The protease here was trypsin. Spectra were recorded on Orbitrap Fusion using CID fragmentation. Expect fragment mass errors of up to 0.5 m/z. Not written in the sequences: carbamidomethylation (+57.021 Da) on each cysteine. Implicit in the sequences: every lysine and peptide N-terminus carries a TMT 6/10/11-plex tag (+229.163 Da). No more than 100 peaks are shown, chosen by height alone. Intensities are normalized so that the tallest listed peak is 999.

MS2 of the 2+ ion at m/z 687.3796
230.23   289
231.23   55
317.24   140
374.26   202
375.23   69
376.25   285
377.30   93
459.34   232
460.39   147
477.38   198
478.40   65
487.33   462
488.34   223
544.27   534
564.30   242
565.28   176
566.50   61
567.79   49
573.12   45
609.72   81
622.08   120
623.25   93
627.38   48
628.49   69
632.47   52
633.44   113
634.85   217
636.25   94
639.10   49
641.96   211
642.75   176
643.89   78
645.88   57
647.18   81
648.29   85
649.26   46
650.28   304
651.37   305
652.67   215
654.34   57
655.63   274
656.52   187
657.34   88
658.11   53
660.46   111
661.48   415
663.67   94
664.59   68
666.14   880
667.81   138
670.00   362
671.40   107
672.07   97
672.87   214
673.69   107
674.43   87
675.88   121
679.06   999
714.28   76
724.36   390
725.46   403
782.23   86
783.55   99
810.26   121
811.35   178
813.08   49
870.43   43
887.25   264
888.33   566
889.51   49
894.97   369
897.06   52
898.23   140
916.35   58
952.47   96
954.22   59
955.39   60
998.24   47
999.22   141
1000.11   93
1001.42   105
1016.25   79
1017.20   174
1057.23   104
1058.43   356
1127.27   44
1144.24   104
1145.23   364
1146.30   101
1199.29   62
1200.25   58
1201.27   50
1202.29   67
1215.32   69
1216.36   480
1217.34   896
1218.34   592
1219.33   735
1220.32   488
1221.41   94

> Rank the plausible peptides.
SGLYCSTK (99%)

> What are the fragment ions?
317.24 b1, 374.26 b2, 375.23 b2 iso1, 376.25 y1, 377.30 y1 iso1, 459.34 a3 or y2-H2O, 477.38 y2, 478.40 y2 iso1, 487.33 b3, 564.30 y3, 632.47 b4-H2O, 650.28 b4, 724.36 y4, 810.26 b5, 870.43 y5-NH3

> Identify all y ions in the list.
y1, y2, y3 and y4.